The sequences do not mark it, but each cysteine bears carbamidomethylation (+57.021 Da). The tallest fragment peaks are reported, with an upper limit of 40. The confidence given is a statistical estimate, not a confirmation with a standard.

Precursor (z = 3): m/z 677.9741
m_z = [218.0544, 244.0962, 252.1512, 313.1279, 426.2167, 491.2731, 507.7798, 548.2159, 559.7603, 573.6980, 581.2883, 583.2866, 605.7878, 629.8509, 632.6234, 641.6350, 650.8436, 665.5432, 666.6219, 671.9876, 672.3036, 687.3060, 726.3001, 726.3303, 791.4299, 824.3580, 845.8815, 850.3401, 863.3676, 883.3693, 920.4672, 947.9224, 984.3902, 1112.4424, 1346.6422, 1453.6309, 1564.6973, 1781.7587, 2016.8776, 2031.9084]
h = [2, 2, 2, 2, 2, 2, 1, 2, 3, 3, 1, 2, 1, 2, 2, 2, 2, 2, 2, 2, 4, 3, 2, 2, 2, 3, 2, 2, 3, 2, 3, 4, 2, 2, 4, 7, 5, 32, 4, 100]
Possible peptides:
- HLGCLPLEQCHCTHGGR	very high, 99%
Formula: C82H130N30O25S3
Theoretical neutral mass: 2030.8986 Da
Matched intensity: 76%
Backbone bonds with an ion: 10 of 16
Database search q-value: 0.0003
From protein: Mucin-2 (Muc5b, E9Q5I3)
Species: Mus musculus
Residues the ladder does not order: G3-C4, P6-L7, C12-T13, H14-R17
Fragment assignments: 426.2167 = y4, 687.3060 = y6, 824.3580 = y7, 984.3902 = y8, 1112.4424 = y9, 726.3303 = y12++, 1564.6973 = y13, 1781.7587 = y15, 947.9224 = y16++, 581.2883 = b5, 791.4299 = b7, 920.4672 = b8, 548.2159 = y9-NH3++, 863.3676 = b14-H2O++, 672.3036 = prec-NH3+++, 2031.9084 = prec

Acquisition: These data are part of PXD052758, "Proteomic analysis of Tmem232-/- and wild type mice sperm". Organism(s): Mus musculus. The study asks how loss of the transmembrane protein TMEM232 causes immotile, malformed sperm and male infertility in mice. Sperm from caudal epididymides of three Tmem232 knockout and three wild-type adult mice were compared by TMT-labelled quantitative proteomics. Sample conditions: material: sperm from caudal epididymis; time: 8 weeks old; multiplexed genotypes: Tmem232 knockout and wild type. Proteolysis: trypsin. The instrument in this experiment was timsTOF Pro. Fragment peaks have been charge-reduced to 1+ wherever their charge could be determined.